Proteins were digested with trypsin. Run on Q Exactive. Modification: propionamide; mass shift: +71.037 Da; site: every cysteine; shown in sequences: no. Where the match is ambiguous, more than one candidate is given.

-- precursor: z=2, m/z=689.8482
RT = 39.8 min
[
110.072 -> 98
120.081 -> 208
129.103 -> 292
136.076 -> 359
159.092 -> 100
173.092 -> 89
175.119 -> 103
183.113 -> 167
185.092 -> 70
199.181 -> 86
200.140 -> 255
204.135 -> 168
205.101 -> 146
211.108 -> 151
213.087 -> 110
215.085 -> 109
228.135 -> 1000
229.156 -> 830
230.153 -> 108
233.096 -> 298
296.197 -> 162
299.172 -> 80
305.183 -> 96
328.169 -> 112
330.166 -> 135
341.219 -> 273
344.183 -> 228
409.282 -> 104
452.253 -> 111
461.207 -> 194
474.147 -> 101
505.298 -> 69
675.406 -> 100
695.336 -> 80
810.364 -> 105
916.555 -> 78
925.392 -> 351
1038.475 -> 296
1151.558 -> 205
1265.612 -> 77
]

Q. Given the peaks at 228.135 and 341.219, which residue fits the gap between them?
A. A residue mass of 113.084, that of leucine or isoleucine (L/I), matches the observed gap of 113.084.

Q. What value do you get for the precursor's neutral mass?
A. 1377.682 Da = 2 × (m/z − 1.00728).

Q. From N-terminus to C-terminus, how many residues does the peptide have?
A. A total of 12 residues.

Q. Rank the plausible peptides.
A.
1. INLLDDNDFTKA (high, 99%)

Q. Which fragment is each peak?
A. y_6 at 695.336 | y_7 at 810.364 | y_8 at 925.392 | y_9 at 1038.475 | y_10 at 1151.558 | y_11 at 1265.612 | b_2 at 228.135 | b_3 at 341.219 | b_2-NH3 at 211.108 | a_2 at 200.140 | immonium F at 120.081

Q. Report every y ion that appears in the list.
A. y6, y7, y8, y9, y10 and y11.

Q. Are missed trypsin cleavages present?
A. The number of missed sites is 1: after K11.

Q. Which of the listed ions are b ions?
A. b2 and b3.

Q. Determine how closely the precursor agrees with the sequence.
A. Calc. m/z 689.8461, error +3.1 ppm.